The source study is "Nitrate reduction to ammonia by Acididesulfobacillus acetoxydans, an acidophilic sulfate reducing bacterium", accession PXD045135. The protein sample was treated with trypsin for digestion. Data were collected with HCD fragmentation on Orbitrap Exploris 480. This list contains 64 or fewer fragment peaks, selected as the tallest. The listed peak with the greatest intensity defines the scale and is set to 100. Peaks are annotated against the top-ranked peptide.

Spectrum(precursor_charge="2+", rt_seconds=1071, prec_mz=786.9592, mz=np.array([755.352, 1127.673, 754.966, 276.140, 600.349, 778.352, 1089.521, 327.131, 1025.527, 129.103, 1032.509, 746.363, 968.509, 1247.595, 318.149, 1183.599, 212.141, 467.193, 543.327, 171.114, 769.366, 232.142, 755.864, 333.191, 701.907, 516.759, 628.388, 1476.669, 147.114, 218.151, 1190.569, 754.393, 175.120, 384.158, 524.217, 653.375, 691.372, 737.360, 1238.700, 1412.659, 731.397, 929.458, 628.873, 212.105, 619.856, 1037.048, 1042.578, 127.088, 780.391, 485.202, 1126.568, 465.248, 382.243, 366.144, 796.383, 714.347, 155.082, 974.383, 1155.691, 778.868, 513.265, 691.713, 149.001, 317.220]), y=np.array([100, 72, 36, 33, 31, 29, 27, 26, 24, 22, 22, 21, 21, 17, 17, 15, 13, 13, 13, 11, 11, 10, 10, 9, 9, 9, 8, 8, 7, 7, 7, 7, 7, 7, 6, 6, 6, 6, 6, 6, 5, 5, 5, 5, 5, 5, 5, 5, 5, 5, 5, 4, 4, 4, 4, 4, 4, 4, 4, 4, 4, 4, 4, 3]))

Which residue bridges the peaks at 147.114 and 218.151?
It works out to 71.037, which fits alanine (A) (residue mass 71.037).

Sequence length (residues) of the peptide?
Residues: 15.

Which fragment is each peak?
129.103 -> y1-H2O, 147.114 -> y1, 171.114 -> b2, 218.151 -> y2, 317.220 -> y3, 318.149 -> b3, 465.248 -> b9 2+, 628.388 -> y12 2+, 701.907 -> y13 2+, 754.966 -> p-CH4SO 2+, 1127.673 -> y11, 1238.700 -> b12-H2O

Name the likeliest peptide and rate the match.
AVM[Oxidation]KPVEGTILTVAK - near certain, 99%
Looks chimeric with: PGGDGTGPM[Oxidation]GMGPLTGR, charge 2, m/z 787.36; its peaks: 155.082 -> b2, 175.120 -> y1, 212.105 -> b3, 232.142 -> y2, 327.131 -> b4, 333.191 -> y3, 485.202 -> b6, 543.327 -> y5, 600.349 -> y6, 974.383 -> b11, 1032.509 -> y10, 1089.521 -> y11, 1190.569 -> y12, 1247.595 -> y13, 1476.669 -> y16